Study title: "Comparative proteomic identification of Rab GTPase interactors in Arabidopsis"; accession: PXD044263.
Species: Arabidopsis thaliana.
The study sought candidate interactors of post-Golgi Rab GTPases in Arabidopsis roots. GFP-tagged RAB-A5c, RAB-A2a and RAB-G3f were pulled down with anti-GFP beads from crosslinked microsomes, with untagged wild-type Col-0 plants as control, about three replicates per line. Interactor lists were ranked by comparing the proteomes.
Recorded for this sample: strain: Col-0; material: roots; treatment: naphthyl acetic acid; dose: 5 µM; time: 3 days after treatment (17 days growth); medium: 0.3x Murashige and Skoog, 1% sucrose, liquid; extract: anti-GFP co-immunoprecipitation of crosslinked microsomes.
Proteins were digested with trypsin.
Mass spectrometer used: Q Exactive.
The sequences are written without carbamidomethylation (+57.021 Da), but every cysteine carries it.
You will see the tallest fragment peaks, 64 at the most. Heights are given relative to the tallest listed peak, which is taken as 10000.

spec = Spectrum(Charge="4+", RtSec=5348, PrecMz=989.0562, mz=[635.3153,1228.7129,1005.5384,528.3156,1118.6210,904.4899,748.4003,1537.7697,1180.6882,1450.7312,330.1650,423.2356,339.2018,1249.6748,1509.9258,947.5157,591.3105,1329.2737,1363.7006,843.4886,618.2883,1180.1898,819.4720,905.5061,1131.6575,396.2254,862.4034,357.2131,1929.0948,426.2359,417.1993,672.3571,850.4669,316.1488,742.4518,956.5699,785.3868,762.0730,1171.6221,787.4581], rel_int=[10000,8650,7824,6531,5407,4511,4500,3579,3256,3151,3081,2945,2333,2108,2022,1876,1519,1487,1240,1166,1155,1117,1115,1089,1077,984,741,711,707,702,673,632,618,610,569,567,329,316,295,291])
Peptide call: AALTSLDMPLQGVSLPPPLADKVEPSKLQITTLPNGLK (prob. 90%)
Theoretical neutral mass: 3952.1959 Da; Precursor mass error: -0.0 ppm; Share of listed intensity explained: 38%; Bonds covered: 10 of 37; Residues the ladder does not order: A1-T4, S5-D7, M8-L15, P18-E24, P25-Q29, T32-L33, P34-K38
Ion assignments:
316.1488  int(SLD)
339.2018  b4-H2O
357.2131  b4
396.2254  int(PLQG)
417.1993  int(TSLD)
426.2359  b5-H2O
528.3156  y5
591.3105  int(PPPLAD)
672.3571  b7
742.4518  y7
785.3868  b8-H2O
819.4720  y23+++
843.4886  y8
956.5699  y9
1131.6575  y21++
1180.1898  y22++
1180.6882  y11-NH3
1228.7129  y23++
1509.9258  y14